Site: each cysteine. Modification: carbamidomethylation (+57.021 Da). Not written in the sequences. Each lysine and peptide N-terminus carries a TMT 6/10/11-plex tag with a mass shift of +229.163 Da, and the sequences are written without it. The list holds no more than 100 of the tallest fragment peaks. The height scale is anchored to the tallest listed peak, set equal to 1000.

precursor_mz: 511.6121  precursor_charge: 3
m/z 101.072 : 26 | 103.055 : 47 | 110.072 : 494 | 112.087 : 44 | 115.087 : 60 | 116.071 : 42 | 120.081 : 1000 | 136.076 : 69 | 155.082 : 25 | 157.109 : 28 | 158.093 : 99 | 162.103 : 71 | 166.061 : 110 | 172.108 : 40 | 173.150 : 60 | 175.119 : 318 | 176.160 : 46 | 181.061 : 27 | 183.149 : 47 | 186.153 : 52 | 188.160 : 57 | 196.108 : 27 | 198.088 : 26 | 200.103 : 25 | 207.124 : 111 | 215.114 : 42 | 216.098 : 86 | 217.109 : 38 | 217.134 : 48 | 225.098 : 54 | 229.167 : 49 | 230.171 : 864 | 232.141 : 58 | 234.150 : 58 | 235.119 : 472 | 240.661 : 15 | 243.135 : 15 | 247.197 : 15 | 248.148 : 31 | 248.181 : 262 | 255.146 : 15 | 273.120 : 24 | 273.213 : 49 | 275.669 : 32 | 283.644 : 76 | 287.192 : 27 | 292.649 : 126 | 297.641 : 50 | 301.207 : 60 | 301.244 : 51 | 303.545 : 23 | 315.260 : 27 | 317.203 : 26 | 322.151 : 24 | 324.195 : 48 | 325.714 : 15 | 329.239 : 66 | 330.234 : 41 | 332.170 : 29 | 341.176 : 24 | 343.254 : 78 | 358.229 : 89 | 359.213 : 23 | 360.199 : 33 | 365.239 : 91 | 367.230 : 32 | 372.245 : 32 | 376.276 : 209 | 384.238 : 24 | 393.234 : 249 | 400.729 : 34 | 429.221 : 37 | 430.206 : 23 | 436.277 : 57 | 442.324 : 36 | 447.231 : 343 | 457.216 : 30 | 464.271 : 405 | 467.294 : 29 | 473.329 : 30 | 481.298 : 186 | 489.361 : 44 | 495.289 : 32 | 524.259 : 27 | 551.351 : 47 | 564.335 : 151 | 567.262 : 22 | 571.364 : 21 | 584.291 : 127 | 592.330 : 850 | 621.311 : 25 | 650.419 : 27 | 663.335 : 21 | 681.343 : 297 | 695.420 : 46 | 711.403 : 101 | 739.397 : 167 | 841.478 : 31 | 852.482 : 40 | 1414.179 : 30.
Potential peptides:
- YAQFLPHSQGR - 0.99
Formula: C67[13C]4H106N19[15N]O18 | Backbone bonds with an ion: 10 of 10 | Observed mass: 1531.814 Da | Order not fixed by the main ion series: none
Assigned peaks:
101.072	immonium Q
110.072	immonium H
112.087	immonium R-NH3
120.081	immonium F
136.076	immonium Y
157.109	y1-H2O
158.093	y1-NH3
172.108	AQ-CO internal
175.119	y1
198.088	SQ-H2O internal
200.103	AQ internal
207.124	PH-CO internal
215.114	y2-NH3
216.098	SQ internal
225.098	HS internal
230.171	intact tag
232.141	y2
235.119	PH internal
273.120	SQG internal
283.644	y5-H2O^2+
292.649	y5^2+
322.151	PHS internal
332.170	y6-H2O^2+
341.176	y6^2+
360.199	y3
365.239	a1
393.234	b1
429.221	y4-H2O
430.206	y4-NH3
436.277	a2
447.231	y4
464.271	b2
564.335	a3
567.262	y5-NH3
584.291	y5
592.330	b3
663.335	y6-H2O
681.343	y6
711.403	a4
739.397	b4
852.482	b5

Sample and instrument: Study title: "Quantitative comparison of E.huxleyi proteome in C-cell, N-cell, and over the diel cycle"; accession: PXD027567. Organism: Emiliania huxleyi. Digested with trypsin. Tandem mass spectra were obtained on Q Exactive HF by means of HCD fragmentation.